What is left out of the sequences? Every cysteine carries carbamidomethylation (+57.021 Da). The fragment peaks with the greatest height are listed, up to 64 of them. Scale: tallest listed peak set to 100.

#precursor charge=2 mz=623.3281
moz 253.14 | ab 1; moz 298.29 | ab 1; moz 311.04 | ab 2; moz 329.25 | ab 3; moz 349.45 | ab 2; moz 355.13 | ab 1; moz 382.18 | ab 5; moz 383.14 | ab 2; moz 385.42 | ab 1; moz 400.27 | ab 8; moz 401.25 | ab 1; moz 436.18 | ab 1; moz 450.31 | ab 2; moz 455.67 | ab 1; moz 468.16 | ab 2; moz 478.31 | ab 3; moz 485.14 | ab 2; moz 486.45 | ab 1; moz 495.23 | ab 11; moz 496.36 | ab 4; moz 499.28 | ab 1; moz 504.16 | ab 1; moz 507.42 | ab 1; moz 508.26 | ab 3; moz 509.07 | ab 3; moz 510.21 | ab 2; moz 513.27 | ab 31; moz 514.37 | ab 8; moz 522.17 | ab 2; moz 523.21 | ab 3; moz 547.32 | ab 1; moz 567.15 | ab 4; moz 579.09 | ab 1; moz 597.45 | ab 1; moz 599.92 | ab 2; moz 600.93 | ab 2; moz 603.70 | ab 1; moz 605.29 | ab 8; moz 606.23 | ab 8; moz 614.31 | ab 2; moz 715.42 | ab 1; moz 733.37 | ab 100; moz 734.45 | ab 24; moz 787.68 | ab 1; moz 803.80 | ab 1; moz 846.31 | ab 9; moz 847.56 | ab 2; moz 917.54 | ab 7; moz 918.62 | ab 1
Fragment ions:
733.37  y7
846.31  y8 +L
917.54  y9 +A
523.21  y10(2+) +Q
329.25  b3 +LSQ
400.27  b4 +A
513.27  b5 +L
382.18  b4-18
495.23  b5-18
614.31  precursor-18(2+)
401.25  b4 M+1
514.37  b5 M+1
734.45  y7 M+1
918.62  y9 M+1
Top hit: LSQALPEGTSSR
Match confidence: 99%
PTMs: none; Molecular formula: C51H88N16O20; Calculated monoisotopic mass: 1244.6361 Da; Precursor mass error: +4.5 ppm; Bond coverage: 4 of 11; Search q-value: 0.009; From protein: cysteine--tRNA ligase (Tb06.3A7.350, Q585F2); Taxon: Trypanosoma brucei; Measured neutral mass: 1244.642 Da; Residues the ladder does not order: L1-S2, P6-R12

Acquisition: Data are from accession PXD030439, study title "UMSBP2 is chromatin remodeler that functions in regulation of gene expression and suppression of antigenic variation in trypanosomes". Sampled organism(s): Trypanosoma brucei. Sample details: material: cell lysate; treatment: affinity pull-down with TbUMSBP2 bait; extract: high-salt eluate, SDS-PAGE gel band, tryptic digest. The enzyme used for digestion was trypsin. Spectra were acquired by CID fragmentation; the instrument was LTQ Orbitrap. Fragment masses are of low resolution, good to about 0.5 m/z.